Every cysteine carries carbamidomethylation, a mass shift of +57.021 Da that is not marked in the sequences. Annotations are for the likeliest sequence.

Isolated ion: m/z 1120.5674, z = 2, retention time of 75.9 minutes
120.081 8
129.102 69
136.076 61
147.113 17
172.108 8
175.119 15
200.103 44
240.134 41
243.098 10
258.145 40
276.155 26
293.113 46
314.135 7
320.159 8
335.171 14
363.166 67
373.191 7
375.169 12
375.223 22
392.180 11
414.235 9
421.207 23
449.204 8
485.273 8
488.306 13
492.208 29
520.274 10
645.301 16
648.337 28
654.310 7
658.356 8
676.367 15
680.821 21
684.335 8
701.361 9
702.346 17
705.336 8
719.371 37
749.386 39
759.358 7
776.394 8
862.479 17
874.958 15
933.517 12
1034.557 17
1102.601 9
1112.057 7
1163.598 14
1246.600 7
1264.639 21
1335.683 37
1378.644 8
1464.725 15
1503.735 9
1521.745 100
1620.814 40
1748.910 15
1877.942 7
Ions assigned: 147.113: y1 +K, 276.155: y2 +E, 375.223: y3 +V, 488.306: y4 +L, 648.337: y5 +C, 749.386: y6 +T, 1034.557: y9 +TAL, 1163.598: y10 +E, 1264.639: y11 +T, 1335.683: y12 +A, 1464.725: y13 +E, 1521.745: y14 +G, 1620.814: y15 +V, 1748.910: y16 +K, 874.958: y16^2+, 1877.942: y17 +E, 200.103: b2 +[Carbamyl]-GV, 363.166: b3 +Y, 492.208: b4 +E, 719.371: b6 +KV, 776.394: b7 +G, 654.310: b12^2+, 1378.644: b13 +A, 129.102: y1-H2O, 258.145: y2-H2O, 1503.735: y14-H2O, 701.361: b6-H2O, 702.346: b6-NH3, 645.301: b12-H2O^2+, 680.821: b13-H2O^2+, 172.108: a2, 335.171: a3, 293.113: int YE, 373.191: int CLV, 375.169: int LTC, 392.180: int VYE, 414.235: int EKVG, 421.207: int YEK, 520.274: int VYEK, 136.076: imm(Y)
Shortlist:
- [Carbamyl]-GVYEKVGEATETALTCLVEK (0.99)
Precursor mass error: +7.2 ppm
Order not fixed by the main ion series: G1-V2

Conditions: This one is from Homo sapiens. Sample conditions: clinical group: histologically normal; time: adult; material: natural killer cells; extract: basic reversed-phase peptide fractionation; method: basic reversed-phase fractionation, LTQ Orbitrap Elite; fraction: 15. Protein digestion was performed with trypsin. Peptide fragmentation: HCD.